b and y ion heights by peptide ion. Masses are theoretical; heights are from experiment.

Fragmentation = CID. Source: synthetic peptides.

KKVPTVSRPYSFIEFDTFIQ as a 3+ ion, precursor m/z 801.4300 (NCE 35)
227.163	1	b4^2+
257.197	1	b2
260.160	3	y2
327.221	1	b6^2+
356.266	1	b3
407.229	1	y3
448.787	1	b8^2+
453.318	1	b4
497.314	1	b9^2+
508.277	1	y4
554.366	1	b5
578.846	1	b10^2+
622.362	1	b11^2+
623.304	1	y5
653.434	1	b6
695.896	1	b12^2+
740.466	1	b7
770.372	2	y6
816.959	3	b14^2+
831.912	1	y13^2+
875.428	1	y14^2+
890.493	6	b15^2+
896.568	1	b8
899.415	1	y7
924.962	1	y15^2+
948.007	8	b16^2+
975.486	1	y16^2+
993.620	1	b9
998.531	11	b17^2+
1012.499	1	y8
1024.012	1	y17^2+
1073.546	25	y18^2+
1128.607	100	b19^2+
1137.594	1	y19^2+
1156.684	1	b10
1159.567	1	y9
1243.716	1	b11
1246.599	1	y10
1390.784	1	b12
1409.662	1	y11
1503.868	1	b13
1506.715	1	y12
1632.911	1	b14
1662.816	1	y13
1749.848	1	y14
1895.006	1	b16

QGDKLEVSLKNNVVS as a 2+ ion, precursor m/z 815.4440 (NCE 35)
301.114	3	b3
304.187	3	y3
387.229	4	y7^2+
418.230	3	y4
429.209	9	b4
429.222	9	b8^2+
480.280	7	y9^2+
532.273	2	y5
542.293	6	b5
601.343	10	y11^2+
606.833	2	b11^2+
660.367	17	y6
665.390	19	y12^2+
671.336	14	b6
713.388	34	b13^2+
751.415	20	y14^2+
762.923	100	b14^2+
770.404	36	b7
773.452	14	y7
857.436	5	b8
860.484	23	y8
959.552	10	y9
970.520	7	b9
1088.595	7	y10
1098.615	2	b10
1201.679	12	y11
1212.658	1	b11
1329.774	2	y12
1425.770	2	b13
1444.801	1	y13
1501.822	1	y14

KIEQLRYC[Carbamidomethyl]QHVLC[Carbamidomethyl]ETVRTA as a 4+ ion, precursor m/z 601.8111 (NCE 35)
186.118	1	b3^2+
191.103	1	y2
242.186	1	b2
250.147	1	b4^2+
256.829	1	b6^3+
274.164	5	y5^2+
311.184	1	b7^3+
347.204	8	y3
364.527	1	b8^3+
371.229	3	b3
384.740	2	b6^2+
407.213	1	b9^3+
418.700	12	y7^2+
446.272	12	y4
452.900	42	b10^3+
466.272	4	b7^2+
475.242	15	y8^2+
485.922	49	b11^3+
491.903	3	y12^3+
499.287	2	b4
523.617	34	b12^3+
524.776	11	y9^2+
546.257	9	y13^3+
546.287	9	b8^2+
547.320	37	y5
593.306	53	y10^2+
610.316	11	b9^2+
612.372	1	b5
619.975	11	b14^3+
635.986	5	y15^3+
653.657	5	b15^3+
657.335	11	y11^2+
676.362	36	y6
678.672	65	y16^3+
678.846	65	b10^2+
686.680	3	b16^3+
721.686	100	y17^3+
728.380	47	b11^2+
772.396	24	b18^3+
784.922	13	b12^2+
818.882	5	y13^2+
836.393	70	y7
864.937	1	b13^2+
929.459	1	b14^2+
931.536	2	b7
949.477	56	y8
953.475	1	y15^2+
1017.504	2	y16^2+
1029.517	1	b16^2+
1048.546	5	y9
1091.567	2	b8
1138.567	1	y18^2+
1219.625	1	b9
1313.663	1	y11

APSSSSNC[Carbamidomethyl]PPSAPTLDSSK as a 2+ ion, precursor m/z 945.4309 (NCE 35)
321.177	3	y3
343.161	1	b4
430.193	1	b5
436.204	5	y4
453.232	1	y9^2+
517.225	1	b6
549.288	3	y5
550.285	1	y11^2+
630.300	1	y12^2+
631.268	5	b7
650.336	2	y6
687.322	1	y13^2+
747.388	48	y7
774.354	11	y15^2+
791.299	16	b8
818.425	19	y8
861.386	2	y17^2+
888.352	3	b9
905.457	5	y9
909.912	8	y18^2+
985.404	1	b10
1002.510	14	y10
1072.436	5	b11
1099.563	100	y11
1143.474	19	b12
1240.526	1	b13
1259.594	14	y12
1341.574	2	b14
1373.637	5	y13
1454.658	3	b15
1460.669	5	y14
1547.701	3	y15
1569.685	5	b16
1634.733	1	y16
1656.717	1	b17
1721.765	1	y17
1743.749	1	b18

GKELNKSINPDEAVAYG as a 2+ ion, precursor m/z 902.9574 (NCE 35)
310.140	1	y3
315.166	1	b3
409.208	2	y4
428.250	3	b4
480.245	2	y5
492.777	1	b9^2+
541.304	1	b10^2+
542.293	4	b5
598.817	4	b11^2+
609.288	6	y6
632.314	1	y12^2+
663.338	5	b12^2+
670.388	16	b6
689.336	1	y13^2+
698.857	17	b13^2+
724.315	1	y7
748.391	72	b14^2+
757.420	6	b7
783.910	100	b15^2+
810.399	15	y15^2+
821.368	32	y8
865.441	94	b16^2+
870.504	28	b8
874.447	6	y16^2+
935.411	5	y9
984.547	55	b9
1048.495	1	y10
1081.600	2	b10
1135.527	3	y11
1196.627	14	b11
1263.622	3	y12
1325.670	9	b12
1377.664	3	y13
1396.707	8	b13
1490.749	3	y14
1495.775	5	b14
1566.812	1	b15
1619.791	2	y15

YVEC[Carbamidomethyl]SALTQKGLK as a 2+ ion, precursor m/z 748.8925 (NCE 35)
260.197	2	y2
263.139	12	b2
317.218	13	y3
392.182	7	b3
394.255	1	y7^2+
445.313	9	y4
473.290	3	y9^2+
552.212	6	b4
553.305	30	y10^2+
573.372	11	y5
590.787	1	b10^2+
617.827	100	y11^2+
619.298	7	b11^2+
639.244	3	b5
667.361	26	y12^2+
674.420	54	y6
710.281	6	b6
787.504	34	y7
823.365	8	b7
858.541	33	y8
924.413	4	b8
945.573	49	y9
1052.472	5	b9
1105.603	42	y10
1180.567	4	b10
1234.646	47	y11
1237.588	5	b11
1333.714	2	y12
1350.672	21	b12

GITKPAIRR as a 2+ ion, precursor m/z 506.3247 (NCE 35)
171.113	2	b2
175.119	17	y1
249.158	1	b5^2+
258.174	1	y4^2+
272.160	5	b3
306.701	4	y5^2+
331.220	1	y2
341.218	1	b7^2+
370.748	40	y6^2+
400.255	1	b4
419.269	3	b8^2+
421.272	14	y7^2+
444.304	2	y3
477.814	12	y8^2+
497.308	100	b5
515.341	3	y4
568.345	2	b6
612.394	36	y5
681.429	1	b7
740.489	3	y6
837.531	20	b8
841.537	1	y7